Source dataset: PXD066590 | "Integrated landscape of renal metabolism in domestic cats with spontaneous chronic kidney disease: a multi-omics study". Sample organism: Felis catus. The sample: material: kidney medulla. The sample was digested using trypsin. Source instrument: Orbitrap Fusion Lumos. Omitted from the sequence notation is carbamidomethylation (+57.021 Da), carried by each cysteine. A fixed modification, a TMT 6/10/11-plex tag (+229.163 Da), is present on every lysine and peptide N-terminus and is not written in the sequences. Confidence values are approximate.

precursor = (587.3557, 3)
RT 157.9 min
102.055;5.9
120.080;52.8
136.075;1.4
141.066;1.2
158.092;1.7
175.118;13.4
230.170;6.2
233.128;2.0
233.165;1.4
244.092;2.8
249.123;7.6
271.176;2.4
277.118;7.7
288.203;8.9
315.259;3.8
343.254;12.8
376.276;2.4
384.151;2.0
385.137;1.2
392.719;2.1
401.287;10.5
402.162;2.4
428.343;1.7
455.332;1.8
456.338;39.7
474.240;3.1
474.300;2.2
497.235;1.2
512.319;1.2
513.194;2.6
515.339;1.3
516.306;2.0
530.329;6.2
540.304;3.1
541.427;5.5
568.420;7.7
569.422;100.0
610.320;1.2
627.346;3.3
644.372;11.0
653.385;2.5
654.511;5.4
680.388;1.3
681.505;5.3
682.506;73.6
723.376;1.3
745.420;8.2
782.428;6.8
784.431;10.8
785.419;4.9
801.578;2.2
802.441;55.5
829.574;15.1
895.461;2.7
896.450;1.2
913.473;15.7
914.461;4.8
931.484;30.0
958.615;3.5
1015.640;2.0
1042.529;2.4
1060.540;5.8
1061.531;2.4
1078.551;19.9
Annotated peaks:
y1 +R	175.118
y2 +L	288.203
y3 +I	401.287
y4 +E	530.329
y5 +N	644.372
y6 +T	745.420
y7 +G	802.441
y8 +E	931.484
y9 +F	1078.551
b1 +I	343.254
b2 +L	456.338
b3 +L	569.422
b4 +I	682.506
b5 +F	829.574
b6 +E	958.615
b7 +G	1015.640
y1-17	158.092
y2-17	271.176
y4-18	512.319
y5-17	627.346
y7-18	784.431
y7-17	785.419
y7-18(2+)	392.719
y8-18	913.473
y8-17	914.461
y9-18	1060.540
y9-17	1061.531
a1	315.259
a2	428.343
a3	541.427
a4	654.511
a5	801.578
internal NE	244.092
internal FE-28	249.123
internal FE	277.118
internal EGTN	402.162
imm. E	102.055
imm. F	120.080
cleaved tag	230.170
Matches:
1) ILLIFEGTNEILR: 0.99
Theoretical neutral mass: 1759.0447 Da
Precursor mass error: +0.3 ppm
Cleavages seen: 12 of 12
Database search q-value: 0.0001
Source protein: Acyl-CoA dehydrogenase family member 9 (ACAD9, A0ABI7WV24)
Residues whose order the peaks leave open: none